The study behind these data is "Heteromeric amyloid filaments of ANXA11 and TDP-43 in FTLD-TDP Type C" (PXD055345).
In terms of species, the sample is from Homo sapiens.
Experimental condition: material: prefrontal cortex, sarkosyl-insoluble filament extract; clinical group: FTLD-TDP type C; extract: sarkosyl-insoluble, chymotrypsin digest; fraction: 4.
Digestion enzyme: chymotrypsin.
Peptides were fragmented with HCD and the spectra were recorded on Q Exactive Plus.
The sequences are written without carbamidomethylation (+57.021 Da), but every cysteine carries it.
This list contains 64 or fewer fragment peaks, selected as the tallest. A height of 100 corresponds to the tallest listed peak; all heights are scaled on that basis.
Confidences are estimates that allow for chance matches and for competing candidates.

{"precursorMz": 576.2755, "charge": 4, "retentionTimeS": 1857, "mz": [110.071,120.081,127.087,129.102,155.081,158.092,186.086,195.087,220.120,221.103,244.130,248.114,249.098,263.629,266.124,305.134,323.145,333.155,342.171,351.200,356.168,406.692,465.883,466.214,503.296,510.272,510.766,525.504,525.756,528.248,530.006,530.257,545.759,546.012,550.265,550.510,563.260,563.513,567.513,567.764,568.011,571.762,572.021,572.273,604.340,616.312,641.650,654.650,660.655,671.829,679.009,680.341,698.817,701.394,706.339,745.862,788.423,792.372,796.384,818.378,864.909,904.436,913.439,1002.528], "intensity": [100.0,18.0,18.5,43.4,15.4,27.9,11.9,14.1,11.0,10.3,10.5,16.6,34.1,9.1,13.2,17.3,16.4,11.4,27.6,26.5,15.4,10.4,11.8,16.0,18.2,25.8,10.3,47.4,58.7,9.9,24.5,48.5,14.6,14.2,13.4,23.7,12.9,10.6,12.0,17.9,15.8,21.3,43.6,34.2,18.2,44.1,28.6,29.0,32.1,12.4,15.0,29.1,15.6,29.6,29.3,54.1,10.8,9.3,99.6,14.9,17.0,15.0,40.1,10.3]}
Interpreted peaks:
  110.07 Imm-H
  120.08 Imm-F
  127.09 int GP-28
  155.08 int GP
  158.09 a2
  186.09 b2
  195.09 int HG
  305.13 b3-18
  323.15 b3
  356.17 b7^2
  406.69 b8^2
  510.27 y9^2
  530.01 y19^4
  530.26 y19^4 iso1
  572.02 p-17^4
  572.27 p-17^4 iso1
  616.31 y11^2
  641.65 y17^3
  660.66 y18^3
  671.83 y12-17^2
  680.34 y12^2
  706.34 y19^3
  745.86 y13^2
  796.38 y14^2
  864.91 y15^2
  904.44 y16-18^2
  913.44 y16^2
Ranking:
- NAHGPPHTMQPDRASPSRQAF (prob. 99%)
Molecular formula: C97H148N34O30S
Precursor error: -4.0 ppm
Bonds covered: 10 of 20
Protein: Sickle tail protein homolog (KIAA1217, Q5T5P2)
Location: 491-511
Another precursor seems to contribute: QHPPKDSSGQHVDVSPTSQRL, charge 4, m/z 575.79; its peaks: b2 266.12, y4 503.30, y5 604.34, y6 701.39, y7 788.42